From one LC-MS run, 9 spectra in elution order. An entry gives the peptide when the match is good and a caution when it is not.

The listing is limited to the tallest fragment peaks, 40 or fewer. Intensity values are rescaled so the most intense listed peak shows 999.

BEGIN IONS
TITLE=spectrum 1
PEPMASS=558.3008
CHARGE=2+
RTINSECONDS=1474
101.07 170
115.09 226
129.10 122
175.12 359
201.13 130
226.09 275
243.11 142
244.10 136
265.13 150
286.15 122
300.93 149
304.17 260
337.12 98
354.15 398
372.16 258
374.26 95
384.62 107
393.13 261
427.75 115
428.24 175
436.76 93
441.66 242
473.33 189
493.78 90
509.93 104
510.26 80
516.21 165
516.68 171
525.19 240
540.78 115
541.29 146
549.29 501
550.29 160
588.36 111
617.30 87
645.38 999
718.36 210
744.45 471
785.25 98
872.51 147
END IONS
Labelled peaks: 175.12 -> y1, 374.26 -> y3, 473.33 -> y4, 588.36 -> y5, 645.38 -> y6, 744.45 -> y7, 872.51 -> y8, 436.76 -> y8^2+, 493.78 -> y9^2+, 244.10 -> b2, 372.16 -> b3, 427.75 -> y8-H2O^2+, 428.24 -> y8-NH3^2+, 226.09 -> b2-H2O, 354.15 -> b3-H2O, 549.29 -> p-H2O^2+, 243.11 -> int(NQ), 101.07 -> immonium Q
ID: ENQVGDVAKR (99%)
Observed mass: 1114.587 Da; Residues whose order the peaks leave open: A8-K9

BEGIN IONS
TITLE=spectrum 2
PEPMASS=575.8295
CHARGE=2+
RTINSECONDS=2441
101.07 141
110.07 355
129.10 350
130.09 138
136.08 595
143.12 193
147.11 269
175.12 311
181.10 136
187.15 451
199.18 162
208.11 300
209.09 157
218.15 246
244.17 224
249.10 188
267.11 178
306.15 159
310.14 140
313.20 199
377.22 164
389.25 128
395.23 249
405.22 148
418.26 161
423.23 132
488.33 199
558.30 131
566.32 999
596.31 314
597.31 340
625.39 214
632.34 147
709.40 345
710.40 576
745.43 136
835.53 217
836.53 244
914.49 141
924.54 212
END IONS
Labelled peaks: 175.12 -> y1, 632.34 -> y6, 745.43 -> y7, 306.15 -> b3, 405.22 -> b4, 377.22 -> a4, 566.32 -> p-H2O^2+, 136.08 -> immonium Y
ID: AAYVIVDAATR as its M+1 isotope (55%)
Observed mass: 1149.644 Da (M+1 peak)

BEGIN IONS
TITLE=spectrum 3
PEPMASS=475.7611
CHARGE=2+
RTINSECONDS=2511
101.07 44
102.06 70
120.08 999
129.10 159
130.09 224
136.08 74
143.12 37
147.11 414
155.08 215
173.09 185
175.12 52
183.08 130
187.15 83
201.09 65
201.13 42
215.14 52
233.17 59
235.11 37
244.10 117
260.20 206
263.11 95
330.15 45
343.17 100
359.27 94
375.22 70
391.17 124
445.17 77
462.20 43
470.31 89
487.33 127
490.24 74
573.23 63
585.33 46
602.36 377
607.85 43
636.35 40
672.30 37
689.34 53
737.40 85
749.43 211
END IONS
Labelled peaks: 147.11 -> y1, 260.20 -> y2, 359.27 -> y3, 487.33 -> y4, 602.36 -> y5, 749.43 -> y6, 375.22 -> y6^2+, 201.09 -> b2, 129.10 -> y1-H2O, 130.09 -> y1-NH3, 470.31 -> y4-NH3, 585.33 -> y5-NH3, 183.08 -> b2-H2O, 330.15 -> b3-H2O, 445.17 -> b4-H2O, 573.23 -> b5-H2O, 672.30 -> b6-H2O, 102.06 -> a1, 173.09 -> a2, 235.11 -> int(FD-CO), 244.10 -> int(DQ), 263.11 -> int(FD), 343.17 -> int(DQV), 391.17 -> int(FDQ), 490.24 -> int(FDQV), 101.07 -> immonium Q, 120.08 -> immonium F
ID: EAFDQVIK as its M+1 isotope (99%)
Observed mass: 949.508 Da (M+1 peak); Residues whose order the peaks leave open: E1-A2

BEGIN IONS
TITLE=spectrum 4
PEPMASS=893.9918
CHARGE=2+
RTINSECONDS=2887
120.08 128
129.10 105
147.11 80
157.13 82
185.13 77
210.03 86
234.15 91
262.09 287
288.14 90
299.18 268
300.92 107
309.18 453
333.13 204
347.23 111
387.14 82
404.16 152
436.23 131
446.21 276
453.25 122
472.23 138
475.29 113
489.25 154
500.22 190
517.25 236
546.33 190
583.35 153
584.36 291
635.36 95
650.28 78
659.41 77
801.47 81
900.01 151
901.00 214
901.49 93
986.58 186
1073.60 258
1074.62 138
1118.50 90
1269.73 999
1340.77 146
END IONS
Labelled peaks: 147.11 -> y1, 234.15 -> y2, 347.23 -> y3, 475.29 -> y4, 546.33 -> y5, 659.41 -> y6, 801.47 -> y8, 986.58 -> y10, 1073.60 -> y11, 1269.73 -> y13, 635.36 -> y13^2+, 1340.77 -> y14, 185.13 -> b2, 299.18 -> b3, 446.21 -> b4, 517.25 -> b5, 129.10 -> y1-H2O, 453.25 -> b5-CH4SO, 500.22 -> b5-NH3, 157.13 -> a2, 489.25 -> a5, 262.09 -> int(NM[Oxidation]), 333.13 -> int(NM[Oxidation]A)
ID: ALNM[Oxidation]APVSGQAALAQLSK as its M+1 isotope (99%)
Observed mass: 1785.969 Da (M+1 peak); Residues whose order the peaks leave open: A1-L2, P6-V7, G9-Q10

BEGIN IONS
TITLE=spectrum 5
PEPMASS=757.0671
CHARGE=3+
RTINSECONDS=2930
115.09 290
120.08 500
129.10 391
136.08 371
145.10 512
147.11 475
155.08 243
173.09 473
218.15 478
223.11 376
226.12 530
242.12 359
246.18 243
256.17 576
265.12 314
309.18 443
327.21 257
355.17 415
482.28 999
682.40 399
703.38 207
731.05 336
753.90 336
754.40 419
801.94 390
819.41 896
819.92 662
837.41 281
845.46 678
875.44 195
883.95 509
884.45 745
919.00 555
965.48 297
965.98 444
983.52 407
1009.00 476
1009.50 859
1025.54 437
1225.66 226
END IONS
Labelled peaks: 147.11 -> y1, 482.28 -> y4, 682.40 -> y6, 1025.54 -> y9, 1225.66 -> y11, 256.17 -> b3, 327.21 -> b4, 129.10 -> y1-H2O, 115.09 -> a2
ID: AAIAQLEAM[Oxidation]GATVDEVSLPHTK as its M+1 isotope (90%)
Species: Leuconostoc gasicomitatum; Observed mass: 2268.179 Da (M+1 peak); Residues whose order the peaks leave open: A1-I3, Q5-A11, T12-V13, D14-V16, S17-L18, P19-T21

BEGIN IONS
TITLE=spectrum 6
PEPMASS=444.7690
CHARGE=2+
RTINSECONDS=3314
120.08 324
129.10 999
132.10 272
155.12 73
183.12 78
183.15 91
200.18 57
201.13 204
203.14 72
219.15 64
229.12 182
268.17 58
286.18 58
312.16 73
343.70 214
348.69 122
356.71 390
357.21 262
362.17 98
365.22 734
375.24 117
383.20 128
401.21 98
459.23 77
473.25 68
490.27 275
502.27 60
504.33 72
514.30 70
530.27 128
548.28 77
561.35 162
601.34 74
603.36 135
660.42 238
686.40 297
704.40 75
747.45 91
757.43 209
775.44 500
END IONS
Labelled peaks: 132.10 -> y1, 203.14 -> y2, 286.18 -> y3, 514.30 -> y5, 375.24 -> b3, 490.27 -> b4, 603.36 -> b5, 686.40 -> b6, 343.70 -> b6^2+, 757.43 -> b7, 268.17 -> y3-H2O, 473.25 -> b4-NH3, 200.18 -> a2, 312.16 -> int(DLT[Dehydrated]), 362.17 -> int(VFD), 383.20 -> int(DLT[Dehydrated]A), 459.23 -> int(FDLT[Dehydrated]), 120.08 -> immonium F
ID: KVFDLT[Dehydrated]AL (90%)
Observed mass: 887.523 Da; Residues whose order the peaks leave open: K1-F3

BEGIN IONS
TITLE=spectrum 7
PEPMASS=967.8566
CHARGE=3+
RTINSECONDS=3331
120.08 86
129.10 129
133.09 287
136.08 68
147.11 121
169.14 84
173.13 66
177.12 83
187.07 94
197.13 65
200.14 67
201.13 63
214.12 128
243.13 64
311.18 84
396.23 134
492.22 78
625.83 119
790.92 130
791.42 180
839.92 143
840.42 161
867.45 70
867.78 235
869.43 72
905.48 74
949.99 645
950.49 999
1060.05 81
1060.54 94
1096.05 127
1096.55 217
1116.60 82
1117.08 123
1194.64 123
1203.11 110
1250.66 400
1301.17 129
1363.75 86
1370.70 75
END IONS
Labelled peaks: 1250.66 -> y11, 625.83 -> y11^2+, 1363.75 -> y12, 1060.05 -> y20^2+, 1116.60 -> y21^2+, 1194.64 -> y23^2+, 214.12 -> b3
ID: GGVVSIGVIN[Deamidated]GGQANNVIPDNIHLEGTVR as its M+1 isotope (35%); or GGVVSIGVINGGQANN[Deamidated]VIPDNIHLEGTVR as its M+1 isotope (10%); or GGVVSIGVINGGQAN[Deamidated]NVIPDNIHLEGTVR as its M+1 isotope (10%)
Observed mass: 2900.548 Da (M+1 peak)

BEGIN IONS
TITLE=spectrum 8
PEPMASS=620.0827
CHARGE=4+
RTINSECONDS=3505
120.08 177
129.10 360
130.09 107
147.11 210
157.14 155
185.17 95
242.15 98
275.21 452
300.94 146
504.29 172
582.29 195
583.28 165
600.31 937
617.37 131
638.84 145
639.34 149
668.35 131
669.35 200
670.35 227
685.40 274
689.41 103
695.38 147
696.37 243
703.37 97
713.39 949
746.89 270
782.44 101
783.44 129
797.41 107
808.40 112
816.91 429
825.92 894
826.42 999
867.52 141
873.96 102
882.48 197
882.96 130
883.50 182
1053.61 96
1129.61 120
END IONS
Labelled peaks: 147.11 -> y1, 713.39 -> y6, 1129.61 -> y10, 638.84 -> y11^2+, 696.37 -> y12^2+, 746.89 -> y13^2+, 600.31 -> b11^2+, 129.10 -> y1-H2O, 130.09 -> y1-NH3, 695.38 -> y6-H2O, 120.08 -> immonium F, 639.34 -> y11^2+ iso1
ID: TPHSVSVKFTDFPYVGVWSPPK as its M+2 isotope (75%)
Observed mass: 2476.302 Da (M+2 peak)

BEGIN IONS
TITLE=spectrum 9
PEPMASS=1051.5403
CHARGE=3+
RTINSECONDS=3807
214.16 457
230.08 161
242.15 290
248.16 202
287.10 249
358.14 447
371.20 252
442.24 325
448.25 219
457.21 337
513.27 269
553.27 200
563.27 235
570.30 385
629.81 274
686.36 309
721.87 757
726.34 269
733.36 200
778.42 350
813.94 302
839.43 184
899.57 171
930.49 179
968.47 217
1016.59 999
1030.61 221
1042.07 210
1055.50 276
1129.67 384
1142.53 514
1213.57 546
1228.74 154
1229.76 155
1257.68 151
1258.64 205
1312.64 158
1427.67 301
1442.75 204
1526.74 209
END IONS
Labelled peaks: 248.16 -> y2, 448.25 -> y4, 563.27 -> y5, 726.34 -> y6, 839.43 -> y7, 968.47 -> y8, 1055.50 -> y9, 1142.53 -> y10, 1213.57 -> y11, 1312.64 -> y12, 1427.67 -> y13, 1526.74 -> y14, 242.15 -> b2, 371.20 -> b3, 442.24 -> b4, 513.27 -> b5, 570.30 -> b6, 733.36 -> b7, 629.81 -> b12^2+, 686.36 -> b13^2+, 1442.75 -> b14, 721.87 -> b14^2+, 778.42 -> b15^2+, 813.94 -> b16^2+, 214.16 -> a2
ID: [Carbamidomethyl]-AIEAAGYKPGQDIAIAVDVASSELYDAETK (70%)
Observed mass: 3151.599 Da

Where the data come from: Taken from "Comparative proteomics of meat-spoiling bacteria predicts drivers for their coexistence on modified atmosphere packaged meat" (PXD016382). Recorded for this sample: material: bacterial cells; medium: meat simulation medium; time: exponential growth phase. Digestion protease: trypsin. Fragmentation: HCD; instrument: Q Exactive HF-X.